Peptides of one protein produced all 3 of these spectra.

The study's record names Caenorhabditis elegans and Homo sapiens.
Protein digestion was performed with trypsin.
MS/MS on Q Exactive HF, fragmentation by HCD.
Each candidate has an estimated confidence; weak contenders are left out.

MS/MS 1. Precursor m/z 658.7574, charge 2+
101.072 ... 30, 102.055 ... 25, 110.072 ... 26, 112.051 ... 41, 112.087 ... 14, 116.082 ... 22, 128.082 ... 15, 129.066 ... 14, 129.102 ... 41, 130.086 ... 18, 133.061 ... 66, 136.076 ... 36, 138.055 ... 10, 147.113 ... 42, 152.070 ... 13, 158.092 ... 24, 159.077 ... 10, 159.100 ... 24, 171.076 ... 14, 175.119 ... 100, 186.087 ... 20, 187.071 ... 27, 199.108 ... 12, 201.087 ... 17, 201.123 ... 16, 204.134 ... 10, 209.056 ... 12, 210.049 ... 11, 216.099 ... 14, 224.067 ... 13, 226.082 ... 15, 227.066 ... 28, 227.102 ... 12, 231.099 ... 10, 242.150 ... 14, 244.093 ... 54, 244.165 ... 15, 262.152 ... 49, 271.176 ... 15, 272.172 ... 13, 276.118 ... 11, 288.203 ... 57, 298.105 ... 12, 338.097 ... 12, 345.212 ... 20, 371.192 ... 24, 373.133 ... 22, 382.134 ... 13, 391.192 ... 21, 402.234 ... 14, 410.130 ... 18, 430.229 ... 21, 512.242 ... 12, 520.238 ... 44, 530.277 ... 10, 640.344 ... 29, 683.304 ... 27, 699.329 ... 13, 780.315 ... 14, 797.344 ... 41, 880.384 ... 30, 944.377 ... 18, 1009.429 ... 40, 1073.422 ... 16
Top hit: DQEM[Oxidation]NYEESR
Conf.: very strong, 99%
Fragment annotation: 101.072 -> Q immonium; 102.055 -> E immonium; 112.087 -> R-17 immonium; 136.076 -> Y immonium; 158.092 -> y1-17; 175.119 -> y1; 216.099 -> a2; 226.082 -> b2-18; 227.066 -> b2-17; 244.093 -> b2; 262.152 -> y2; 373.133 -> b3; 391.192 -> y3; 520.238 -> y4; 683.304 -> y5; 780.315 -> y6-17; 797.344 -> y6; 880.384 -> y7-64; 944.377 -> y7; 1009.429 -> y8-64; 1073.422 -> y8

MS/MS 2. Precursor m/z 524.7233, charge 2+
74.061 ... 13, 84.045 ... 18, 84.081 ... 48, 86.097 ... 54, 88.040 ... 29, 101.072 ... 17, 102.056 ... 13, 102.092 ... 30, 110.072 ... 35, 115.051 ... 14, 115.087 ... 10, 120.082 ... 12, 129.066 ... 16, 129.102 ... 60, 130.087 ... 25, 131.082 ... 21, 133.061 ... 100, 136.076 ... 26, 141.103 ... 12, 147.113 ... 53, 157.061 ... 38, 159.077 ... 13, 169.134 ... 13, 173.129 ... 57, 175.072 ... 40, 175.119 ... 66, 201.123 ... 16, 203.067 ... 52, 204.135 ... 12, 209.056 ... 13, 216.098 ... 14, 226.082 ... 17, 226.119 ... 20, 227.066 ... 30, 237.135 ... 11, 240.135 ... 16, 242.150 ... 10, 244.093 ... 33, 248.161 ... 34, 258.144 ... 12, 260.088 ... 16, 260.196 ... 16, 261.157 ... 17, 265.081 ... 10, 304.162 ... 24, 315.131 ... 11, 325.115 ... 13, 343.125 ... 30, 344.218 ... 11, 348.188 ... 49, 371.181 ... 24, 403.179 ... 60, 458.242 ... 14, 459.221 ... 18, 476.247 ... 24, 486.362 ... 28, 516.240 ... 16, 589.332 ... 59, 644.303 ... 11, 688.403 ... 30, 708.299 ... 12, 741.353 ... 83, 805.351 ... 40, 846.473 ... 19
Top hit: DQPQM[Oxidation]EER
Conf.: very strong, 99%
Fragment annotation: 84.045 -> E-18 immonium; 88.040 -> a1; 101.072 -> Q immonium; 102.056 -> E immonium; 175.119 -> y1; 216.098 -> a2; 226.082 -> b2-18; 227.066 -> b2-17; 244.093 -> b2; 304.162 -> y2; 371.181 -> y6-64^2; 403.179 -> y6^2; 516.240 -> y4-64; 644.303 -> y5-64; 708.299 -> y5; 741.353 -> y6-64; 805.351 -> y6
Looks chimeric with: SDGTVIQSGGK, charge 2, m/z 524.77; its peaks: 147.113 -> y1; 203.067 -> b2; 204.135 -> y2; 260.088 -> b3; 261.157 -> y3; 348.188 -> y4; 476.247 -> y5; 589.332 -> y6; 688.403 -> y7; 846.473 -> y9

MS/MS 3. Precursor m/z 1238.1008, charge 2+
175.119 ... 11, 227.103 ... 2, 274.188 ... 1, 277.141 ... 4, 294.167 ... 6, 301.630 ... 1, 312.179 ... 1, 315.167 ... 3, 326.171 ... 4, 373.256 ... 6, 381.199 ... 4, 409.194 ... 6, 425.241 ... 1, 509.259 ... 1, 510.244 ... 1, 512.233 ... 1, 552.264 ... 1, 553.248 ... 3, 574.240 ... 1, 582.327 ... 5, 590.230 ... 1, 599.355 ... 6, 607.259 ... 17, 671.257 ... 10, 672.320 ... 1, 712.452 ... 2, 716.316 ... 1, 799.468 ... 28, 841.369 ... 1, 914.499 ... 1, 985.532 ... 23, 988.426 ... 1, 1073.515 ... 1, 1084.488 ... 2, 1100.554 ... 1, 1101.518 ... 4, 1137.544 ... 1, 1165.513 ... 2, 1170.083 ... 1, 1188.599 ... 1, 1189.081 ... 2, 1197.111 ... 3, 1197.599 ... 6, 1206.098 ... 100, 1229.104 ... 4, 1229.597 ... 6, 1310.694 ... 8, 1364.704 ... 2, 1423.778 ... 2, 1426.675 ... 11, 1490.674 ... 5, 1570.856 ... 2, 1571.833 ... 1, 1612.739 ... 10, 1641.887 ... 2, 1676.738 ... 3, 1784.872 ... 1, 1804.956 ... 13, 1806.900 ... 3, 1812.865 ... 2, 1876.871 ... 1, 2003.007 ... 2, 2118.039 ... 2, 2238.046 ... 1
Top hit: HRDM[Oxidation]DYAFLPIDADSIPEVVR
Conf.: very strong, 99%
Fragment annotation: 175.119 -> y1; 227.103 -> int. PE; 274.188 -> y2; 277.141 -> b2-17; 294.167 -> b2; 326.171 -> int. PID; 373.256 -> y3; 381.199 -> a3; 409.194 -> b3; 425.241 -> int. PEVV; 512.233 -> int. PIDAD; 582.327 -> y5-17; 599.355 -> y5; 607.259 -> b5-64; 671.257 -> b5; 799.468 -> y7; 914.499 -> y8; 985.532 -> y9; 988.426 -> b8-64; 1100.554 -> y10; 1101.518 -> b19^2; 1165.513 -> b9; 1206.098 -> p-64^2; 1229.104 -> p-18^2; 1229.597 -> p-17^2; 1310.694 -> y12; 1423.778 -> y13; 1426.675 -> b12-64; 1490.674 -> b12; 1570.856 -> y14; 1612.739 -> b14-64; 1641.887 -> y15; 1676.738 -> b14; 1804.956 -> y16; 1812.865 -> b16-64; 1876.871 -> b16; 2003.007 -> y18-64; 2118.039 -> y19-64

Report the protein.
Vitellogenin-6 (vit-6, P18948, Caenorhabditis elegans).